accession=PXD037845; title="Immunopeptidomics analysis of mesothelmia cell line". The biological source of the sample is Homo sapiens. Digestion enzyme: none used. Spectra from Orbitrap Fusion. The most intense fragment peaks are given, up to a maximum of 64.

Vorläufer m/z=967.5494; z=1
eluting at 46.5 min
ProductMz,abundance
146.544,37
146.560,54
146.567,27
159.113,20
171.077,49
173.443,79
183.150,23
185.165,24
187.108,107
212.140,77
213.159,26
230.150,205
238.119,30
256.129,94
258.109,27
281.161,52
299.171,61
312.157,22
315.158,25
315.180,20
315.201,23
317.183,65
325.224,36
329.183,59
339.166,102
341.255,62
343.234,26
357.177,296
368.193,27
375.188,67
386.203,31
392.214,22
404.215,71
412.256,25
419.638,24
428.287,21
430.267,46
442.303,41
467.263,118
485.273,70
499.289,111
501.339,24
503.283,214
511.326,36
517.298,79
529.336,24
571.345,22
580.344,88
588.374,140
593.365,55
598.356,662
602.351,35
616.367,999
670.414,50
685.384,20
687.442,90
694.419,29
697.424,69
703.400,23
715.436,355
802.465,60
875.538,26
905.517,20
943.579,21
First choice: VSSTKLVSF, 0.99
Modified residues: none; Molecular formula: C44H74N10O14; Calculated monoisotopic mass: 966.5386 Da; Bonds covered: 7 of 8; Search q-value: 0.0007; Protein: Cation-independent mannose-6-phosphate receptor (IGF2R, P11717); Position in protein: 2472-2480; Measured neutral mass: 966.542 Da; Order not shown by the fragments: V1-S2
Fragment matches:
mz,ion
159.113,a2
185.165,internal-LV-CO
187.108,b2
212.140,internal-TK-H2O
213.159,internal-LV
230.150,internal-TK
299.171,internal-STK-H2O
317.183,internal-STK
325.224,internal-TKL-H2O
341.255,internal-KLV
343.234,internal-TKL
357.177,b4-H2O
375.188,b4
404.215,internal-SSTK
428.287,internal-KLVS
430.267,internal-STKL
442.303,internal-TKLV
485.273,b5-H2O
503.283,b5
588.374,a6
593.365,y5
598.356,b6-H2O
616.367,b6
687.442,a7
694.419,y6
697.424,b7-H2O
715.436,b7
802.465,b8